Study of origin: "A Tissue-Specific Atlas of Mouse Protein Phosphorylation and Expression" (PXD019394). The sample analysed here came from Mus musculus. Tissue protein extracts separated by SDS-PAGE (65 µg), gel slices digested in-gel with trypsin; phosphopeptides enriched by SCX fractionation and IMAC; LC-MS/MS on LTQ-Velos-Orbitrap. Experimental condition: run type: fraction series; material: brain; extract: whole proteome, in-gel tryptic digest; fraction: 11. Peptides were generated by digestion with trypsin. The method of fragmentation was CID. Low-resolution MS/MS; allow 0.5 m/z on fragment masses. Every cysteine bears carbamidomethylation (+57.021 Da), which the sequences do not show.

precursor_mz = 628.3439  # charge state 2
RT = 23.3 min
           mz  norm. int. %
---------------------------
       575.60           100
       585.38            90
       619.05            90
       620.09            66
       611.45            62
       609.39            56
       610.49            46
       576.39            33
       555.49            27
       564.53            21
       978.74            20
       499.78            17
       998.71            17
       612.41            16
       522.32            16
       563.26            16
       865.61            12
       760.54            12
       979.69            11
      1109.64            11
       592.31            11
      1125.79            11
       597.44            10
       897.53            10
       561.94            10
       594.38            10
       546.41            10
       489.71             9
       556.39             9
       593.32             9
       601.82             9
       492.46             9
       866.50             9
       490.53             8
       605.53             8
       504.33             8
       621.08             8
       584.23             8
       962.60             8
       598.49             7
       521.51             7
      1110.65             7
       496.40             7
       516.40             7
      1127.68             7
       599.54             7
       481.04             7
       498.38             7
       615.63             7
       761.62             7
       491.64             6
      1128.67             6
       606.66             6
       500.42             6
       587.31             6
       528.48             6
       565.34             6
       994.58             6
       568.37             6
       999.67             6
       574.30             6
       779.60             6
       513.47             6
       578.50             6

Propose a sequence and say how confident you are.
KETHNAAIIMK, confident

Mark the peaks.
* 496.40 = b4
* 504.33 = y4
* 555.49 = b10(2+) or y10-H2O(2+)
* 564.53 = y10(2+)
* 575.60 = y5
* 592.31 = b5-H2O
* 619.05 = precursor-H2O(2+)
* 760.54 = y7
* 761.62 = y7 13C
* 865.61 = b8
* 866.50 = b8 13C
* 897.53 = y8
* 978.74 = b9
* 979.69 = b9 13C
* 998.71 = y9
* 999.67 = y9 13C
* 1109.64 = b10
* 1127.68 = y10